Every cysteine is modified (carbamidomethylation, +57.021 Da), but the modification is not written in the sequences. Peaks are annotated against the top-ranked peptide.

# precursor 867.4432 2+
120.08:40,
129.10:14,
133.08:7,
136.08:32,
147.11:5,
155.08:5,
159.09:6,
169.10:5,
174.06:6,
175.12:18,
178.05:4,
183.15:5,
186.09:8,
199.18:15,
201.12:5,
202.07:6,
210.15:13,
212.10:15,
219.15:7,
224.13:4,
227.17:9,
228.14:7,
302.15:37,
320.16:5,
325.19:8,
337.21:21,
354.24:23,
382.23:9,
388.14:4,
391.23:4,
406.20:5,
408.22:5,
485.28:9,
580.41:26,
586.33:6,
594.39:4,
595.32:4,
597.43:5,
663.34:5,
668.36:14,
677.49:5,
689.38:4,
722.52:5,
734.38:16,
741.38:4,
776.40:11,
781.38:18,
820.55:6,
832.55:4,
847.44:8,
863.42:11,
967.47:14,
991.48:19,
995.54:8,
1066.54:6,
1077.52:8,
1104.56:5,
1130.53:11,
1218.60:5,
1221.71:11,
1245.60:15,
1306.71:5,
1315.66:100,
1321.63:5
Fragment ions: 175.12 y1 +R, 406.20 y4 +GSS, 663.34 y7 +SGI, 734.38 y8 +A, 863.42 y9 +E, 991.48 y10 +Q, 1104.56 y11 +L, 1218.60 y12 +N, 1315.66 y13 +P, 320.16 b3 +ATF, 155.08 b2-18, 302.15 b3-18, 325.19 int PNL, 120.08 immonium F
Potential peptides:
1) ATFVPNLQEASGIGSSR, 99%
Theoretical neutral mass: 1732.8744 Da | Matched intensity: 38% | Bonds covered: 10 of 16 | Protein match: GS catalytic domain-containing protein (LOC112275047, A0A2K1ILT6) | Stretches of unproven order: A1-F3, S11-I13, G14-S16

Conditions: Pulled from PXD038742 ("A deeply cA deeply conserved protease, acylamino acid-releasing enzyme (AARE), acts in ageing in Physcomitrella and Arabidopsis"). Sample details: organism: Physcomitrella patens. Proteolysis: trypsin. Spectra were acquired on Q Exactive.